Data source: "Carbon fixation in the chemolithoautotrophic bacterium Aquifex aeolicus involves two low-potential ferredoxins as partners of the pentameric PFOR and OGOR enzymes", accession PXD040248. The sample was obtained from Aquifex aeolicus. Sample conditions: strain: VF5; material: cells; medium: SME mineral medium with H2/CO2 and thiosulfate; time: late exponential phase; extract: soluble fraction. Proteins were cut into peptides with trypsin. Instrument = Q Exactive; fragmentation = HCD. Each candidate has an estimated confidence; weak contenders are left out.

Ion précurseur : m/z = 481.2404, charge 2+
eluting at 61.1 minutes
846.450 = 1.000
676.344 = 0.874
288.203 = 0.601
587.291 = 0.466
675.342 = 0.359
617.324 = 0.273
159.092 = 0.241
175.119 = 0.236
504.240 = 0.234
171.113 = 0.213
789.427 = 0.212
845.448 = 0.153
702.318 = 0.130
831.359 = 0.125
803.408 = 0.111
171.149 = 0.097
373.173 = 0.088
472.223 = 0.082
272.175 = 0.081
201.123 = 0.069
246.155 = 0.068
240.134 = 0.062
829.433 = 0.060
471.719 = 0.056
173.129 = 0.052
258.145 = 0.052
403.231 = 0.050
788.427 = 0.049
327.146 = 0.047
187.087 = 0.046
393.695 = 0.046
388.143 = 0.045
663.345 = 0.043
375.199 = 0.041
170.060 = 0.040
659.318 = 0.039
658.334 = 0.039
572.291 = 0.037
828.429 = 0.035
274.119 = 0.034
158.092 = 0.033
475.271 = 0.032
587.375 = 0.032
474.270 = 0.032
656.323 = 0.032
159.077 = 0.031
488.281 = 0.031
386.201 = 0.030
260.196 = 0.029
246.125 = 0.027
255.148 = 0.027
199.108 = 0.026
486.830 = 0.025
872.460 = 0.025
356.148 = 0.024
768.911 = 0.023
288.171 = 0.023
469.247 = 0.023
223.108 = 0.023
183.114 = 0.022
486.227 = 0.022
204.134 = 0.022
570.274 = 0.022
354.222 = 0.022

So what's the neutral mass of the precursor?
The expression (m/z − 1.00728) × 2 evaluates to 960.466 Da.

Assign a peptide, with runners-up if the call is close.
- ASWIEEAR | 0.99

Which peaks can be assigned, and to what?
b5: 587.29
y5: 617.32
imm W: 159.09
y1: 175.12
y4: 504.24
y6: 803.41
y2: 246.16
b3-H2O: 327.15
y6-NH3^2: 393.70
y3: 375.20
y1-NH3: 158.09
b2: 159.08
y4-H2O: 486.23
Further peaks fit a co-eluting peptide: IGISNADIR/2 at m/z 479.77, with b2 171.11, y2 288.20, y3 403.23, y4 474.27, y6 675.34, y7 788.43, y8 845.45